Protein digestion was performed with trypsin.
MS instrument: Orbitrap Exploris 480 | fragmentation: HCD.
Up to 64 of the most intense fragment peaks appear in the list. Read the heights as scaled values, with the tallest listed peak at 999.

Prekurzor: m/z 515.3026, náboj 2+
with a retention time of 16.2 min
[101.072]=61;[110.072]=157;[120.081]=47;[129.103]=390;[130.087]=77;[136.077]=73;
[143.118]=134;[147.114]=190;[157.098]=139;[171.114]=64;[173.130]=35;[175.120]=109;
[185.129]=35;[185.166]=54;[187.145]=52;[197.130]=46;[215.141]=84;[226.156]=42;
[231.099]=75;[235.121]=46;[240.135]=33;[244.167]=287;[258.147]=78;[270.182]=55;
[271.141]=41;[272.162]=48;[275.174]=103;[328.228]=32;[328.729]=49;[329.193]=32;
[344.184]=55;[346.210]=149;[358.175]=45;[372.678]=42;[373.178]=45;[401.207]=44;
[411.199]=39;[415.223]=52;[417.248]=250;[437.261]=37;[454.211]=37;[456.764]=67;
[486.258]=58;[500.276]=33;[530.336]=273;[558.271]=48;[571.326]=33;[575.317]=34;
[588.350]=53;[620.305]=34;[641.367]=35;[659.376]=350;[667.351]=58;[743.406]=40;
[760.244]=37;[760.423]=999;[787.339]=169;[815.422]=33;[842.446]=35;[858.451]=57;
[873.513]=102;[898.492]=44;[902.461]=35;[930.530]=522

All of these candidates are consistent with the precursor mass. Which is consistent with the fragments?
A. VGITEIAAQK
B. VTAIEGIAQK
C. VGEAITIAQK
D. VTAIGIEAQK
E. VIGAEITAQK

Selected: A, VGITEIAAQK. Matched b and y ions by option: 13 for A, 5 for B, 7 for C, 5 for D and 6 for E.

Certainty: secure
Ion assignments: 147.114 [y(1) +K], 275.174 [y(2) +Q], 346.210 [y(3) +A], 417.248 [y(4) +A], 530.336 [y(5) +I], 659.376 [y(6) +E], 760.423 [y(7) +T], 873.513 [y(8) +I], 437.261 [y(8) 2+], 930.530 [y(9) +G], 157.098 [b(2) +VG], 270.182 [b(3) +I], 500.276 [b(5) +TE], 130.087 [y(1)-NH3], 258.147 [y(2)-NH3], 641.367 [y(6)-H2O], 743.406 [y(7)-NH3], 456.764 [y(9)-H2O 2+], 129.103 [a(2)], 143.118 [GI-CO internal], 171.114 [GI internal], 185.129 [IA internal], 187.145 [IT-CO internal], 197.130 [IT-H2O internal], 215.141 [IT internal], 231.099 [TE internal], 271.141 [AAQ internal], 272.162 [GIT internal], 344.184 [ITE internal], 401.207 [GITE internal], 415.223 [TEIA internal], 101.072 [Imm-Q]